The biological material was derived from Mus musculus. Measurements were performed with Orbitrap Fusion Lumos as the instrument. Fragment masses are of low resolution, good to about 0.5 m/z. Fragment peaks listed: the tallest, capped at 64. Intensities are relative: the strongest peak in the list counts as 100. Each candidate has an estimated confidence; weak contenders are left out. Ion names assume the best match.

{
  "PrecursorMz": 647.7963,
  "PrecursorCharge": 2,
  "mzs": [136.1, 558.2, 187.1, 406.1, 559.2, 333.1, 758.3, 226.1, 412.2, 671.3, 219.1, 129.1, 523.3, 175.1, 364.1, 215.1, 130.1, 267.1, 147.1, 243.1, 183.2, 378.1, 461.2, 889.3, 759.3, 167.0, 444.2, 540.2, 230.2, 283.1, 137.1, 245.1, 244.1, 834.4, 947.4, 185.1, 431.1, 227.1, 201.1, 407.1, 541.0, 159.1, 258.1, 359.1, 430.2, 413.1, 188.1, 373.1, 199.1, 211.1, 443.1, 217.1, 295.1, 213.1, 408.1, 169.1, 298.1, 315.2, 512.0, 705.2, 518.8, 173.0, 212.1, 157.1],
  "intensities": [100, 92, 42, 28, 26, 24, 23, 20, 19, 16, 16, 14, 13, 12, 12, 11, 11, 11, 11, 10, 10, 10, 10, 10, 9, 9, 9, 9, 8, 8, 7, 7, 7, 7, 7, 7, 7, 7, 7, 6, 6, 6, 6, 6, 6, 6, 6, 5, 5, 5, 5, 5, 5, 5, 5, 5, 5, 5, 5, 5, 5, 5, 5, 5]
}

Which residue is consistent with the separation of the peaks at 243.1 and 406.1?
Subtraction gives 163.0, which matches the residue mass of tyrosine (Y) (163.1).

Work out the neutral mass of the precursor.
The value is 1293.578 Da, the product of (m/z − 1.00728) and 2.

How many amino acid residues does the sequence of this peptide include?
It contains 11 residues.

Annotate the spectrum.
y1 +K 147.1; y3 +GE 333.1; y4 +Q 461.2; y5 +P 558.2; y6 +L 671.3; y7 +S 758.3; y8 +M 889.3; b2 +(-nh3)-QM 243.1; b3 +Y 406.1; b7 834.4; y1-H2O 129.1; y2-H2O 258.1; y3-H2O 315.2; y4-H2O 443.1; y4-NH3 444.2; y5-H2O 540.2; b2-NH3 226.1; a2 215.1; a3 378.1; Imm-Y 136.1; b3 iso1 407.1; y5 iso1 559.2; y7 iso1 759.3

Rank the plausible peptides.
(-nh3)-QMYMSLPQGEK
Reliability: very high, 99%